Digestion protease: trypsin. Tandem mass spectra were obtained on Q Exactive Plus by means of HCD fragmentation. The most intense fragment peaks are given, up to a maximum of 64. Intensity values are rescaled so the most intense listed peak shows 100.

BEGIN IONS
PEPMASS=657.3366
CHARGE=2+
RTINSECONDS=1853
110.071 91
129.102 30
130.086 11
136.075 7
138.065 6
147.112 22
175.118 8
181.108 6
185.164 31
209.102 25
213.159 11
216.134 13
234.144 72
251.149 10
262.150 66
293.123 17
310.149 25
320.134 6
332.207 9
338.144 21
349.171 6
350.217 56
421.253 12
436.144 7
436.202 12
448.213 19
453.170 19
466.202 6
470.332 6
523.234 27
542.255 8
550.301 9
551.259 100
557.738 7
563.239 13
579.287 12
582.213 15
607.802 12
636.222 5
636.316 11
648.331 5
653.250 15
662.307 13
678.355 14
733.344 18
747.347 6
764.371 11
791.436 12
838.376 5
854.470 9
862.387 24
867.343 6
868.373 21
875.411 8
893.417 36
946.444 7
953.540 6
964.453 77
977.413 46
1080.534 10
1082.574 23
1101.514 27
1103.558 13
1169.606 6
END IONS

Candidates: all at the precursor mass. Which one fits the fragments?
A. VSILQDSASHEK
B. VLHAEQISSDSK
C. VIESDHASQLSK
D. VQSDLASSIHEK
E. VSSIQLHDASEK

Select B (VLHAEQISSDSK).

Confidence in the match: 0.99
Interpreted peaks: immonium H at 110.071; y1-H2O at 129.102; y1-NH3 at 130.086; y1 at 147.112; internal-HA-CO at 181.108; a2 at 185.164; internal-HA at 209.102; b2 at 213.159; y2-H2O at 216.134; y2 at 234.144; internal-LH at 251.149; y6-NH3^2 at 310.149; internal-HAE-H2O at 320.134; b3-H2O at 332.207; internal-HAE at 338.144; y3 at 349.171; b3 at 350.217; b4 at 421.253; y4 at 436.202; internal-HAEQ at 466.202; y5 at 523.234; y10-H2O^2 at 542.255; b5 at 550.301; y10^2 at 551.259; y11^2 at 607.802; y6 at 636.316; precursor-H2O^2 at 648.331; b6 at 678.355; y7-NH3 at 747.347; y7 at 764.371; b7 at 791.436; y8-H2O at 875.411; y8 at 893.417; y9-H2O at 946.444; y9 at 964.453; b10 at 1080.534; y10 at 1101.514